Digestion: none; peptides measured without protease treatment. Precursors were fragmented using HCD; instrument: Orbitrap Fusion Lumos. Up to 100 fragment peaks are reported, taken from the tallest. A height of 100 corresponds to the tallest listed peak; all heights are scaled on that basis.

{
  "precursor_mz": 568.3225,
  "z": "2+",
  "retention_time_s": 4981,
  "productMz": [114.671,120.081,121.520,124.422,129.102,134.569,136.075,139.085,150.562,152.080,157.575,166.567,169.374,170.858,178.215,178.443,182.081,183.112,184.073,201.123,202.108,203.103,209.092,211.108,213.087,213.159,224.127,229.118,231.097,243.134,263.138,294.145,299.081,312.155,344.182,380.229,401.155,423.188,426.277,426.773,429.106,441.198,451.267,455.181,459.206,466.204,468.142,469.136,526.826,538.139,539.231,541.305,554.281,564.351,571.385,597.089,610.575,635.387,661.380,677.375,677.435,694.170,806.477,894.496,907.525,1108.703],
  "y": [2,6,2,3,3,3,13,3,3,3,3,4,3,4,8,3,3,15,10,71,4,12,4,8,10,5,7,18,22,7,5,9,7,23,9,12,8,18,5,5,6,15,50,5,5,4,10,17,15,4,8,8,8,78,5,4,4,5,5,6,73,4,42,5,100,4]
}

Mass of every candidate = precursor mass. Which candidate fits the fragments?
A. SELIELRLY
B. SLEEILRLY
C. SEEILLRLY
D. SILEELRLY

(B)
Compare the matched b and y ions: 4 for A, 7 for B, 5 for C and 4 for D.

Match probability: 95%
Fragment matches: 136.08 (immonium Y) | 182.08 (y_1) | 183.11 (b_2-H2O) | 201.12 (b_2) | 243.13 (int(LE)) | 312.16 (b_3-H2O) | 441.20 (b_4-H2O) | 451.27 (y_3) | 459.21 (b_4) | 554.28 (b_5-H2O) | 564.35 (y_4) | 677.44 (y_5) | 806.48 (y_6)